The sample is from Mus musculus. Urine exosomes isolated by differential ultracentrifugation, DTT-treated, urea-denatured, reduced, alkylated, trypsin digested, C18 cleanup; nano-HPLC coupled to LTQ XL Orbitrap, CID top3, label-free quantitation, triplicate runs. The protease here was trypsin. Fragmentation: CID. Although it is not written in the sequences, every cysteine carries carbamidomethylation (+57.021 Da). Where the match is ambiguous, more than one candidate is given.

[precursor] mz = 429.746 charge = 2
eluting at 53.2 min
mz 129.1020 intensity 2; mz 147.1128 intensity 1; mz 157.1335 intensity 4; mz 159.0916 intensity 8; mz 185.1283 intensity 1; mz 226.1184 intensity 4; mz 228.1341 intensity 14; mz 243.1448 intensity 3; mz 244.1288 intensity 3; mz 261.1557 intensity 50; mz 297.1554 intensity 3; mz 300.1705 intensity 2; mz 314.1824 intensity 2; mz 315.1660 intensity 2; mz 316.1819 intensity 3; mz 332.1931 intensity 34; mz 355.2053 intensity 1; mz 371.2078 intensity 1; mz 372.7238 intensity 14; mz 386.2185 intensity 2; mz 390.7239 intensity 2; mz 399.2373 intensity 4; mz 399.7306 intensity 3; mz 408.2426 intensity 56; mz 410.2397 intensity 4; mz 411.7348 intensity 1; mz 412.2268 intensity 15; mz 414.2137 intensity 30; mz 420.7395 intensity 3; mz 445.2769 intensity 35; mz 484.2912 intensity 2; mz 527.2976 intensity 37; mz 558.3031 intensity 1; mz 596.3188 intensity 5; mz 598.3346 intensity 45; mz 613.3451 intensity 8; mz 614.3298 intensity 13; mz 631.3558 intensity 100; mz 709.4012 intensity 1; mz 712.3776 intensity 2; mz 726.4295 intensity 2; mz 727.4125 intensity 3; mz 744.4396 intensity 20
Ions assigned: 147.1128 -> y(1); 261.1557 -> y(2); 332.1931 -> y(3); 445.2769 -> y(4); 631.3558 -> y(5); 316.1819 -> y(5) 2+; 744.4396 -> y(6); 372.7238 -> y(6) 2+; 228.1341 -> b(2); 414.2137 -> b(3); 527.2976 -> b(4); 598.3346 -> b(5); 712.3776 -> b(6); 129.1020 -> y(1)-H2O; 243.1448 -> y(2)-H2O; 244.1288 -> y(2)-NH3; 314.1824 -> y(3)-H2O; 315.1660 -> y(3)-NH3; 614.3298 -> y(5)-NH3; 727.4125 -> y(6)-NH3; 386.2185 -> a(3); 420.7395 -> p-H2O 2+; 157.1335 -> internal IA-CO; 185.1283 -> internal IA; 300.1705 -> internal IW; 371.2078 -> internal WIA; 484.2912 -> internal IWIA; 159.0916 -> imm(W)
Best hit: (carb)-AIWIANK 90%
PTMs: carbamylation on the N-terminus | Elemental formula: C40H63N11O10 | Bonds covered: 6 of 6 | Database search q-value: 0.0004 | Protein: Pro-epidermal growth factor (Egf, P01132) | Residues: 274-280 | Protein's organism: Mus musculus | Order taken from the database: none